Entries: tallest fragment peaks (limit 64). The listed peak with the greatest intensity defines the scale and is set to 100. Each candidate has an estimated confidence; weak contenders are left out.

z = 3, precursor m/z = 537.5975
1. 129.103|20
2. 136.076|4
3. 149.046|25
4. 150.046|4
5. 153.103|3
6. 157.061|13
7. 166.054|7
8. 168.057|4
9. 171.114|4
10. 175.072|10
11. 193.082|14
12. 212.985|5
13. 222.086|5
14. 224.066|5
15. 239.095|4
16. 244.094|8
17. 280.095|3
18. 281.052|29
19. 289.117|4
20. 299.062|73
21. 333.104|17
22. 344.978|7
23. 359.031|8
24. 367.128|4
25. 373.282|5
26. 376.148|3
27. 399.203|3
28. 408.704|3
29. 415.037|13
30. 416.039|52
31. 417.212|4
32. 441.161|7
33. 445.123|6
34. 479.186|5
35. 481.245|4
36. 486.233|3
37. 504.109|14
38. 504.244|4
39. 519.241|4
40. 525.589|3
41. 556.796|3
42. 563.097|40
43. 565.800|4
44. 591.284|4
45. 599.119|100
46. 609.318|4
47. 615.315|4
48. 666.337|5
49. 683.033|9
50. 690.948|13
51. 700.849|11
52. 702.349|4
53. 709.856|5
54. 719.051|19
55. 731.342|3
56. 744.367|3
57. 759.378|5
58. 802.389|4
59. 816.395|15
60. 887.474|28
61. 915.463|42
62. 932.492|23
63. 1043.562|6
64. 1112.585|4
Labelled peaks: y2 (193.082) | b2 (171.114) | b7 (615.315) | b8 (702.349) | b9 (759.378) | b10 (816.395) | b10^2 (408.704) | b11 (915.463) | b12 (1043.562) | b13^2 (565.800) | b14^2 (609.318) | b16^2 (666.337) | b17^2 (709.856) | y2-H2O (175.072) | y5-H2O (376.148) | b2-H2O (153.103) | b13-H2O (1112.585) | b13-H2O^2 (556.796) | b17-H2O^2 (700.849) | b18-H2O^2 (744.367) | a11 (887.474)
Top hit: IGGRGSSSGGVKSSGGSSS (prob. 99%)
Monoisotopic mass: 1609.7656 Da; Backbone bonds with an ion: 11 of 18; Protein match: Keratin, type II cytoskeletal 1 (KRT1, P04264); Position in protein: 613-631; Measured neutral mass: 1609.771 Da

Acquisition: The sample analysed here came from Homo sapiens. Sample details: extract: MHC class I immunoprecipitated peptides. Digestion: none; peptides measured without protease treatment. The data come from orbitrap.